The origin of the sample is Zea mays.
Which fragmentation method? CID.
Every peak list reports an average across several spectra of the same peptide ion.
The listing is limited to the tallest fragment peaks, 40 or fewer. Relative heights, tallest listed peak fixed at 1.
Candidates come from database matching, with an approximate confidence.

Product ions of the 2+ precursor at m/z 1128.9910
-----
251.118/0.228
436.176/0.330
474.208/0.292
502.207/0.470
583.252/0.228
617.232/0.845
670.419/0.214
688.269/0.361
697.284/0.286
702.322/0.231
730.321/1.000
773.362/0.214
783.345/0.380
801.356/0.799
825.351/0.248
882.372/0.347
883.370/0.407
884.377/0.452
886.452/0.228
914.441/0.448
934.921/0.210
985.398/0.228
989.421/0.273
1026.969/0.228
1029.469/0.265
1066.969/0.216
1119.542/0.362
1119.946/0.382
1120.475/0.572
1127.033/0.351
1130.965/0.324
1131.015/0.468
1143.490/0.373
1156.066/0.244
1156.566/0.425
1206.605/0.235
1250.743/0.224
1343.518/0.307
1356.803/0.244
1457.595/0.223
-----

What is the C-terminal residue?
Lysine, i.e. K.

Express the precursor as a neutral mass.
Neutral mass: 2255.967 Da; formula: (m/z − 1.00728) × 2.

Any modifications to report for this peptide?
Yes. Modification list: carbamidomethylation on C18.

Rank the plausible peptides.
DSADIDIALDNMTGQNFC(+57.02)EK (almost certain, 99%)

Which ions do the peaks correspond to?
436.18 (y3), 474.21 (a5), 502.21 (b5), 583.25 (y4), 617.23 (b6), 697.28 (y5), 702.32 (a7), 730.32 (b7), 773.36 (a8), 783.35 (b8-18), 801.36 (b8), 825.35 (y6), 882.37 (y7), 886.45 (a9), 914.44 (b9), 934.92 (y16(2+)), 1029.47 (b10), 1120.48 (prec-17(2+)), 1143.49 (b11), 1343.52 (y11)

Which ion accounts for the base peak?
m/z 730.321 is identified as b7, representing the first 7 residues (DSADIDI), charge 1+.